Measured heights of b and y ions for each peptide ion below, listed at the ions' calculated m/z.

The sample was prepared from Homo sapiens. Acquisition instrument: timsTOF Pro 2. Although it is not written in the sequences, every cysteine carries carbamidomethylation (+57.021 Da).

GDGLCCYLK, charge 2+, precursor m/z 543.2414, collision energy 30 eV
230.0771	131	b_3
260.1969	254	y_2
343.1612	154	b_4
423.2602	166	y_3
583.2908	240	y_4
663.2225	83	b_6
743.3215	999	y_5
856.4056	143	y_6
913.4270	199	y_7
939.3699	70	b_8

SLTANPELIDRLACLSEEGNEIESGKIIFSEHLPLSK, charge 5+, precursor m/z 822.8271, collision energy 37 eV
234.1448	527	y_2
347.7159	684	y_6^2
373.2082	522	b_4
455.7533	522	y_8^2
487.2511	614	b_5
585.8295	335	y_10^2
694.4246	390	y_6
778.4457	421	y_14^2
823.4672	634	y_7
842.9670	472	y_15^2
899.5091	999	y_16^2
910.4993	314	y_8
964.0304	456	y_17^2
1035.5122	396	b_19^2
1049.5626	487	y_19^2
1057.5676	431	y_9
1092.5337	91	b_20^2
1114.0839	299	y_20^2
1170.6517	482	y_10
1210.6426	553	b_11
1222.1212	436	y_22^2
1358.6786	365	y_24^2

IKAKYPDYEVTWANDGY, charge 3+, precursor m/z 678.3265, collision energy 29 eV
239.1026	228	y_2
242.1863	370	b_2
313.2234	219	b_3
354.1296	539	y_3
441.3184	418	b_4
468.1725	296	y_4
539.2096	385	y_5
604.3215	323	b_10^2
604.3817	240	b_5
654.8453	483	b_11^2
701.4344	370	b_6
725.2889	273	y_6
747.8850	486	b_12^2
783.4036	999	b_13^2
816.4614	199	b_7
826.3366	380	y_7
840.4250	418	b_14^2
897.9385	172	b_15^2
926.4492	394	b_16^2
979.5247	125	b_8
1108.5674	228	b_9
1207.6357	104	b_10
1308.6835	151	b_11

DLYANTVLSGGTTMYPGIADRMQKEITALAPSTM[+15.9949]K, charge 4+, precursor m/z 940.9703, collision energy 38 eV
392.1816	680	b_3
463.2187	848	b_4
577.2617	571	b_5
579.2807	915	y_5
650.3178	529	y_6
678.3093	688	b_6
763.4019	630	y_7
777.3777	151	b_7
834.4390	386	y_8
890.4618	764	b_8
953.9899	999	y_17^2
977.4938	428	b_9
1034.5153	361	b_10
1039.0426	160	y_19^2
1087.5691	839	y_20^2
1091.5367	269	b_11
1169.1007	789	y_21^2
1285.1448	453	y_23^2

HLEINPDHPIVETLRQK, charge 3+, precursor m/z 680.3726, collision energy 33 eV
251.1503	432	b_2
275.1714	69	y_2
304.1635	71	b_5^2
323.2057	43	y_5^2
380.1928	99	b_3
387.7271	57	y_6^2
410.2034	99	b_7^2
431.2725	74	y_3
437.2613	26	y_7^2
478.7329	949	b_8^2
493.2769	224	b_4
493.8033	89	y_8^2
527.2593	214	b_9^2
542.3297	999	y_9^2
544.3566	72	y_4
583.8013	257	b_10^2
607.3198	309	b_5
610.8591	521	y_10^2
633.3355	229	b_11^2
645.4042	176	y_5
668.3726	78	y_11^2
697.8568	90	b_12^2
704.3726	7	b_6
716.8990	276	y_12^2
748.3806	69	b_13^2
773.9205	194	y_13^2
774.4468	324	y_6
804.9227	182	b_14^2
819.3995	621	b_7
830.4625	384	y_14^2
873.5153	410	y_7
882.9732	123	b_15^2
894.9838	920	y_15^2
947.0025	107	b_16^2
951.5258	449	y_16^2
956.4584	313	b_8
986.5993	133	y_8
1083.6521	574	y_9
1166.5953	30	b_10
1220.7109	60	y_10
1265.6637	7	b_11
1432.7906	24	y_12

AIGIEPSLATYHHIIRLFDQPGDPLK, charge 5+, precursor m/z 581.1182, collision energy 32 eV
242.1499	829	b_3
357.2496	562	y_3
484.2766	592	b_5
529.2980	577	y_5
565.2980	400	y_10^2
581.3293	910	b_6
626.3508	496	y_6
643.3486	674	y_11^2
668.3614	81	b_7
754.4094	414	y_7
824.9621	999	y_14^2
893.4916	592	y_15^2
1025.5471	733	y_17^2
1061.0657	821	y_18^2
1117.6077	74	y_19^2
1648.9170	429	y_14

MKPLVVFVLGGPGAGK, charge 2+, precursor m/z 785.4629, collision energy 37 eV
260.1427	172	b_2
429.2456	656	y_5
486.2671	999	y_6
543.2885	983	y_7
569.3480	882	b_5
656.3726	913	y_8
668.4164	960	b_6
755.4410	500	y_9
815.4848	304	b_7
902.5095	757	y_10
914.5532	437	b_8
1001.5778	445	y_11
1027.6373	382	b_9
1084.6587	406	b_10
1100.6462	609	y_12
1141.6802	343	b_11
1213.7303	148	y_13
1310.7831	546	y_14

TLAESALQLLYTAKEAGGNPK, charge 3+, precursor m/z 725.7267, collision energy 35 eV
215.1390	346	b_2
244.1656	406	y_2
286.1761	551	b_3
415.2187	278	b_4
415.2299	295	y_4
472.2514	551	y_5
486.7591	85	y_10^2
502.2508	239	b_5
543.2885	149	y_6
568.2908	517	y_11^2
624.8328	628	y_12^2
672.3311	346	y_7
681.3748	572	y_13^2
745.4041	427	y_14^2
752.4245	435	b_14^2
800.4261	299	y_8
801.9461	482	y_15^2
814.4305	431	b_8
837.4647	658	y_16^2
871.4632	269	y_9
880.9751	201	b_17^2
880.9807	329	y_17^2
927.5146	337	b_9
945.5020	577	y_18^2
972.5109	333	y_10
981.0206	999	y_19^2
1037.5626	299	y_20^2
1135.5742	201	y_11
1248.6583	192	y_12
1361.7423	166	y_13
1489.8009	179	y_14

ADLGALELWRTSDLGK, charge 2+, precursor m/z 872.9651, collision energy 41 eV
317.2183	239	y_3
428.2140	999	b_5
432.2453	847	y_4
519.2773	550	y_5
541.2980	174	b_6
620.3250	673	y_6
670.3406	130	b_7
776.4261	550	y_7
783.4247	507	b_8
962.5054	166	y_8
1075.5895	478	y_9
1125.6051	333	b_10
1204.6321	319	y_10
1317.7162	485	y_11
1388.7533	65	y_12
1428.7118	166	b_13